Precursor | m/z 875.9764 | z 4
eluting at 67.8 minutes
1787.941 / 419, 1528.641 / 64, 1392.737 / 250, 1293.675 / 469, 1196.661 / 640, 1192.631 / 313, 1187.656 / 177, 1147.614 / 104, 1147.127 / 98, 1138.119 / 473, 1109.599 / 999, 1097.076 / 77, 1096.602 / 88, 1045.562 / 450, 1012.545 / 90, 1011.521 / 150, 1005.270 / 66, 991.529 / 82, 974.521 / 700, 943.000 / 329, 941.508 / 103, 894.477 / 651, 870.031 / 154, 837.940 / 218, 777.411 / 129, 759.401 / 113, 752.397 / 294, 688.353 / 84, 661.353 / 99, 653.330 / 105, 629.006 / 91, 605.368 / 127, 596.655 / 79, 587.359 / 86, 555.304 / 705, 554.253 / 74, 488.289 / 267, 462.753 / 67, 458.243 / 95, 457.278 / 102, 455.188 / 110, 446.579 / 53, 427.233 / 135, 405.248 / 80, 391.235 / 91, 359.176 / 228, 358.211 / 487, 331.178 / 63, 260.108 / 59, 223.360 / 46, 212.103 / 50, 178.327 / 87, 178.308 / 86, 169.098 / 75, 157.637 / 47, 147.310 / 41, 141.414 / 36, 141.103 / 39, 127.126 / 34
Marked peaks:
- y3 +PNK, 358.21
- y4 +V, 457.28
- y9, 941.51
- y10 +A, 1012.55
- y11 +P, 1109.60
- y11(2+), 555.30
- b9(2+), 427.23
- b10(2+) +A, 462.75
- b11 +S, 1011.52
- b18(2+), 837.94
- b19 +I, 1787.94
- b19(2+), 894.48
- b19(3+), 596.66
- b20(2+) +P, 943.00
- b20(3+), 629.01
- b21(2+) +P, 991.53
- b21(3+), 661.35
- b23(2+) +PI, 1096.60
- b24(2+) +T, 1147.13
- b25(2+) +V, 1196.66
- b24-H2O(2+), 1138.12
- b25-H2O(2+), 1187.66
- int AP-CO, 141.10
- int AP, 169.10
- int PN, 212.10
- int IPPP, 405.25
- int PAGND, 455.19
- int PPPITV, 605.37
Candidate sequences: {"RAPTPTSAAASPALSSAHIPPPITVPAGNDVVVPNK": "90%"}
Modifications: none
Elemental formula: C155H254N44O48
Theoretical neutral mass: 3499.8787 Da
Error: -0.6 ppm
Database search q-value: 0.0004

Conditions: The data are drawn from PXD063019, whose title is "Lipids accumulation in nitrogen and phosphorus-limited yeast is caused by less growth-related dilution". Species in the dataset: Yarrowia lipolytica and Rhodotorula toruloides. Conditions of this sample: strain: IFO0880; material: cells; method: label-free data-dependent acquisition, Orbitrap Fusion Lumos. The sample was digested using trypsin. MS/MS fragmentation: HCD.